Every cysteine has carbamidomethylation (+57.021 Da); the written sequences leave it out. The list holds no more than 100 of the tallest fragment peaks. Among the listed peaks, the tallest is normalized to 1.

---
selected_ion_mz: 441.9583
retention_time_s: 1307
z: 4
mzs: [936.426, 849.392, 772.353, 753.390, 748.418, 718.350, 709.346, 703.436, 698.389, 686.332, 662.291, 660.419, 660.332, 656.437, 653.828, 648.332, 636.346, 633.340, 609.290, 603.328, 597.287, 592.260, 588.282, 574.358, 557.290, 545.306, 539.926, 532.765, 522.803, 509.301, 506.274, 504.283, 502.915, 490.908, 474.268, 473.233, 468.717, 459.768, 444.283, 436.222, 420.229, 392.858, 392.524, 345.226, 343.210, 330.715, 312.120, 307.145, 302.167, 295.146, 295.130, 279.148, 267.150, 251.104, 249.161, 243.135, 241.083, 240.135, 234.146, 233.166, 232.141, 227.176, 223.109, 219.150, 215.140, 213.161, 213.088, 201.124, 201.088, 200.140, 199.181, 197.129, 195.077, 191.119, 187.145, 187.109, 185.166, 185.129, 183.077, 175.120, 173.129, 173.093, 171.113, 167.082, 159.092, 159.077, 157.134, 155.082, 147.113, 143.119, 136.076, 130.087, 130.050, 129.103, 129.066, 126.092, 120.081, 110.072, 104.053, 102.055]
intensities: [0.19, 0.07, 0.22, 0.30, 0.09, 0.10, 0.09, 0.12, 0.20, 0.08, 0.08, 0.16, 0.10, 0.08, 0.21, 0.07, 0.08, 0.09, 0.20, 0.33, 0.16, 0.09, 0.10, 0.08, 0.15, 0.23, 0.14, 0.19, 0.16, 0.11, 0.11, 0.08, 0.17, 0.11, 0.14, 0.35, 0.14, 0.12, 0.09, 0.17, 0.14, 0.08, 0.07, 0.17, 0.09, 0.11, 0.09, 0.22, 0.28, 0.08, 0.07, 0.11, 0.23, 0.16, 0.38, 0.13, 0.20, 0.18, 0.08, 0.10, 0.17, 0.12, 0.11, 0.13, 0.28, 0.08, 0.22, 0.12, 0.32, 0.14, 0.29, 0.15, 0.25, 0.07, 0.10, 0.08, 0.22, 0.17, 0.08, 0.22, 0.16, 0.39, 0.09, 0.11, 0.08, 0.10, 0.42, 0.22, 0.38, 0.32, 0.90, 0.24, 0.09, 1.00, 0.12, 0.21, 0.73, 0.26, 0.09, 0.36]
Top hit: EEAELEKSYEHLCK
Certainty: 99%
Other contenders: n/a
Backbone bonds with an ion: 12 of 13; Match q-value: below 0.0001; Observed mass: 1763.804 Da
Peak labels: 102.055 [a1+], 110.072 [imm. H], 129.103 [y1-H2O+], 130.087 [y1-NH3+], 136.076 [imm. Y], 147.113 [y1+], 241.083 [b2-H2O+], 279.148 [y4++], 307.145 [y2+], 312.120 [b3-H2O+], 420.229 [y3+], 436.222 [y10+++], 468.717 [y7++], 502.915 [y12+++], 532.765 [y8++], 557.290 [y4+], 588.282 [y9-H2O++], 597.287 [y9++], 653.828 [y10++], 686.332 [y5+], 709.346 [y11-H2O++], 718.350 [y11++], 849.392 [y6+], 936.426 [y7+]

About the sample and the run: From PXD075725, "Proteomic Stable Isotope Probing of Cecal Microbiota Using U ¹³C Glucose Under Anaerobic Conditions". Conditions of this sample: organism: mouse cecal microbiota; treatment: 100% U-13C glucose labelling; medium: deoxygenated M9 medium with 0.3 g/L sodium thioglycolate; setting: anaerobic incubation. The proteins were cleaved with trypsin. How were the spectra acquired? On Orbitrap Fusion Lumos, using HCD.